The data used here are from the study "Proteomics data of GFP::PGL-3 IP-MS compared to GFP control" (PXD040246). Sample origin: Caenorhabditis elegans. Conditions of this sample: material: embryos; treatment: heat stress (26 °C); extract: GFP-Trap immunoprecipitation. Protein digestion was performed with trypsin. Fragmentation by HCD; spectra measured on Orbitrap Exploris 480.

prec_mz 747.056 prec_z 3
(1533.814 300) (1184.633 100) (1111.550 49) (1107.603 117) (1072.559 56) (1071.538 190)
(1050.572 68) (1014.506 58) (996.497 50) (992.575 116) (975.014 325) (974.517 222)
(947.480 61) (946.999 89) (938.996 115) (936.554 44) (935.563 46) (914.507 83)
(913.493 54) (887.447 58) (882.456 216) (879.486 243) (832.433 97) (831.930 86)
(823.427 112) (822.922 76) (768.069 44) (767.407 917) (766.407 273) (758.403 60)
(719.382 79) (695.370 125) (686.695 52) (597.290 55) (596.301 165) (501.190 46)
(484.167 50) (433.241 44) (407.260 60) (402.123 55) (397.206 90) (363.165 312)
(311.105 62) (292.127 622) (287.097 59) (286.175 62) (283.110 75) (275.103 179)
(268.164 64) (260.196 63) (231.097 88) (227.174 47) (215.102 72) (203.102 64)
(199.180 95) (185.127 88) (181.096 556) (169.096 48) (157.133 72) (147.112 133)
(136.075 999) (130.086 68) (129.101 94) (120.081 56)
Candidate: YQALTEPSELDTGKE[Carbamidomethyl]LFIK, probability 0.45 or YQALTEPSELD[Carbamidomethyl]TGKELFIK, probability 0.15 or YQALTEPSELDTGK[Carbamidomethyl]ELFIK, probability 0.10 or YQALTEPSE[Carbamidomethyl]LDTGKELFIK, probability 0.05
Neutral mass: 2238.146 Da
Peak labels for the leading candidate:
(1533.814 300) [y13] (1184.633 100) [none] (1111.550 49) [none] (1107.603 117) [y9] (1072.559 56) [none] (1071.538 190) [none]
(1050.572 68) [none] (1014.506 58) [none] (996.497 50) [none] (992.575 116) [y8] (975.014 325) [y17 2+ iso1] (974.517 222) [y17 2+]
(947.480 61) [none] (946.999 89) [none] (938.996 115) [y16 2+] (936.554 44) [none] (935.563 46) [none] (914.507 83) [none]
(913.493 54) [none] (887.447 58) [none] (882.456 216) [y15 2+] (879.486 243) [none] (832.433 97) [y14 2+ iso1] (831.930 86) [y14 2+]
(823.427 112) [y14-H2O 2+ iso1] (822.922 76) [y14-H2O 2+] (768.069 44) [none] (767.407 917) [y13 2+] (766.407 273) [none] (758.403 60) [y13-H2O 2+]
(719.382 79) [none] (695.370 125) [none] (686.695 52) [none] (597.290 55) [none] (596.301 165) [none] (501.190 46) [none]
(484.167 50) [none] (433.241 44) [none] (407.260 60) [y3] (402.123 55) [none] (397.206 90) [none] (363.165 312) [b3]
(311.105 62) [none] (292.127 622) [b2] (287.097 59) [none] (286.175 62) [int(ALT)] (283.110 75) [none] (275.103 179) [b2-NH3]
(268.164 64) [int(ALT-H2O)] (260.196 63) [y2] (231.097 88) [int(TE)] (227.174 47) [none] (215.102 72) [none] (203.102 64) [int(TE-CO)]
(199.180 95) [none] (185.127 88) [int(AL)] (181.096 556) [none] (169.096 48) [none] (157.133 72) [int(AL-CO)] (147.112 133) [y1]
(136.075 999) [Y immonium] (130.086 68) [y1-NH3] (129.101 94) [y1-H2O] (120.081 56) [F immonium]